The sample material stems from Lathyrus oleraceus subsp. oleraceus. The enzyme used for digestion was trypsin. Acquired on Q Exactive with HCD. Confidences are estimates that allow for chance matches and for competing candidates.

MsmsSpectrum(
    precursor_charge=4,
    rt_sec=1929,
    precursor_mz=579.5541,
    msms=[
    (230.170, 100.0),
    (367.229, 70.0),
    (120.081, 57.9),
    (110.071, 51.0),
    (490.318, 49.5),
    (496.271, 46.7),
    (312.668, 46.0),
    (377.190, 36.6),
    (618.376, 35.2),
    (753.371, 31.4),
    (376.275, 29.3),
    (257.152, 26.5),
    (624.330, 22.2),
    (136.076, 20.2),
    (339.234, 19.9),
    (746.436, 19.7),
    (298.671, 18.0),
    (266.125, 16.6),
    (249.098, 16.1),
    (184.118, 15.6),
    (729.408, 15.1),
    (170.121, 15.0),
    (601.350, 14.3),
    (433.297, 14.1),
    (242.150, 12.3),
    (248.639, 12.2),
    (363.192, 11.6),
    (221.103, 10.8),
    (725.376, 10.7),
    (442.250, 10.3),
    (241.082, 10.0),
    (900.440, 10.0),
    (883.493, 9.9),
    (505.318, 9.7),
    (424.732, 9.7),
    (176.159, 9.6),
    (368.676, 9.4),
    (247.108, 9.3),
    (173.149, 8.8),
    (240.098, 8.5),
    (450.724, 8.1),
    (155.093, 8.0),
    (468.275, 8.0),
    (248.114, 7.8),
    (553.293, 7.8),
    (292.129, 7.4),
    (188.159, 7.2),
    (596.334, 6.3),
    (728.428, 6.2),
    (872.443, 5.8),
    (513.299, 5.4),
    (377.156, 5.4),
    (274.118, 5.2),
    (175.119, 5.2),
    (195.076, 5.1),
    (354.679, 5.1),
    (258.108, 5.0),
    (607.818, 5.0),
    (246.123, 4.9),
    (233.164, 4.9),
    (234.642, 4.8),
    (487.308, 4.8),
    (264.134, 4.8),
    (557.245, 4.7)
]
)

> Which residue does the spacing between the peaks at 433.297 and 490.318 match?
The spacing comes out at 57.021. That corresponds to glycine (G), residue mass 57.021.

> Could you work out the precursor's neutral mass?
From (m/z − 1.00728) × 4 we get 2314.187 Da.

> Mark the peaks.
mz,ion
110.071,imm(H)
120.081,imm(F)
136.076,imm(Y)
184.118,b(1)++
230.170,cleaved tag
240.098,internal-EQ-H2O
242.150,internal-LQ
248.639,b(2)++
258.108,internal-EQ
264.134,internal-QY-CO
266.125,internal-QH
292.129,internal-QY
312.668,b(3)++
339.234,a(1)
367.229,b(1)
368.676,b(4)-NH3++
376.275,y(1)
377.190,b(4)++
433.297,y(2)
442.250,y(6)++
450.724,b(5)++
468.275,a(2)
490.318,y(3)
496.271,b(2)
557.245,internal-QYQH
596.334,a(3)
601.350,y(4)-NH3
618.376,y(4)
624.330,b(3)
725.376,a(4)
729.408,y(5)-NH3
746.436,y(5)
753.371,b(4)
872.443,a(5)
883.493,y(6)
900.440,b(5)

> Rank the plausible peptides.
(tmt)-HEQEFLQYQHQQGGK(tmt) [99%]

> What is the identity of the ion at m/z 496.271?
The ion b(2) gives the peak at m/z 496.271; it corresponds to the first 2 residues (HE), charge 1+.